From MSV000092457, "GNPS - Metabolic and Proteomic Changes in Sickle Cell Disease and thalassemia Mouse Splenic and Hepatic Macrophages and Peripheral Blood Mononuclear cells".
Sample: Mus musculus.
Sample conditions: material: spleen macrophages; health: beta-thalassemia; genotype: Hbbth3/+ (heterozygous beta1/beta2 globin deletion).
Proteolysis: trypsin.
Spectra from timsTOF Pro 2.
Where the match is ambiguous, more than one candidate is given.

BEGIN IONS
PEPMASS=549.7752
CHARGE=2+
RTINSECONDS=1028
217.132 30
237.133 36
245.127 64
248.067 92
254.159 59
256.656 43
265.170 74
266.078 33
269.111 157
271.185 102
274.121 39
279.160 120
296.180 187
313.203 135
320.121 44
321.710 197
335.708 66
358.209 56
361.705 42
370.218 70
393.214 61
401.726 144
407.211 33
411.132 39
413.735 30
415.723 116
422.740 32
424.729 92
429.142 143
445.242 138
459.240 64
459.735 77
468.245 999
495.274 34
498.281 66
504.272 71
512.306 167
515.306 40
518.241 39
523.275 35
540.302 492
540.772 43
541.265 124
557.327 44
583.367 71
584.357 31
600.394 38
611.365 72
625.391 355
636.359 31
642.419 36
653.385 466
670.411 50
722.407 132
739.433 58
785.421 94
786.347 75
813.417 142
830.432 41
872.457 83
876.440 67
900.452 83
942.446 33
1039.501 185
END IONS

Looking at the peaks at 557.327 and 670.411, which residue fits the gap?
Between the peaks lies a gap of 113.084, matching leucine or isoleucine (L/I), for which the residue mass is 113.084.

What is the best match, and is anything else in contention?
1. RRPFIC(cam)SY [99%]

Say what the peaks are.
269.11 [y2], 296.18 [b2-NH3], 335.71 [b5++], 358.21 [int PFI], 407.21 [b6-NH3++], 411.13 [y3-H2O], 415.72 [b6++], 429.14 [y3], 459.24 [b7++], 518.24 [int PFIC(cam)], 540.30 [b4-NH3], 540.77 [p-H2O++], 541.27 [p-NH3++], 557.33 [b4], 642.42 [a5], 653.39 [b5-NH3], 670.41 [b5], 786.35 [y6], 813.42 [b6-NH3], 830.43 [b6], 900.45 [b7-NH3], 942.45 [y7]

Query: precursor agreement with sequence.
Theoretical m/z 549.7793; mass error -7.4 ppm.

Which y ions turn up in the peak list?
y2, y3, y6 and y7.

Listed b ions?
b4, b5, b6 and b7.